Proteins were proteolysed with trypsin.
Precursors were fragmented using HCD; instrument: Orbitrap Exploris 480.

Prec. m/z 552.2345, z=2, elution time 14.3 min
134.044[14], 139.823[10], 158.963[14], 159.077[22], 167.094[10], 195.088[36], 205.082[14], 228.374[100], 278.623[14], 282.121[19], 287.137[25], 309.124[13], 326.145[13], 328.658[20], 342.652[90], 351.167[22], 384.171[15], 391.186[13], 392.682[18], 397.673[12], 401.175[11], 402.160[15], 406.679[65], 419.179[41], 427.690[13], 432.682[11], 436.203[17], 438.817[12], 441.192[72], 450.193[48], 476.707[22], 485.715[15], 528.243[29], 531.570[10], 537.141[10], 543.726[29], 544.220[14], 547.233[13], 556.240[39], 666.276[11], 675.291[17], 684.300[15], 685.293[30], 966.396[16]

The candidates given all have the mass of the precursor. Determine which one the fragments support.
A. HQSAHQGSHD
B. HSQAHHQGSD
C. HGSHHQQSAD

Candidate C: HGSHHQQSAD. Series b and y, matched ions: 3 for A, 3 for B and 14 for C.

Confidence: 99%
Fragment ions: 134.044 y1, 159.077 internal SA, 167.094 a2, 195.088 b2, 205.082 y2, 278.623 b5 2+, 282.121 b3, 287.137 internal QSA, 342.652 b6 2+, 391.186 a4, 397.673 b7-H2O 2+, 401.175 b4-H2O, 402.160 y4-H2O, 406.679 b7 2+, 419.179 b4, 441.192 b8-H2O 2+, 450.193 b8 2+, 476.707 b9-H2O 2+, 485.715 b9 2+, 528.243 a5, 543.726 precursor-NH3 2+, 556.240 b5, 666.276 b6-H2O, 684.300 b6, 685.293 y6, 966.396 y9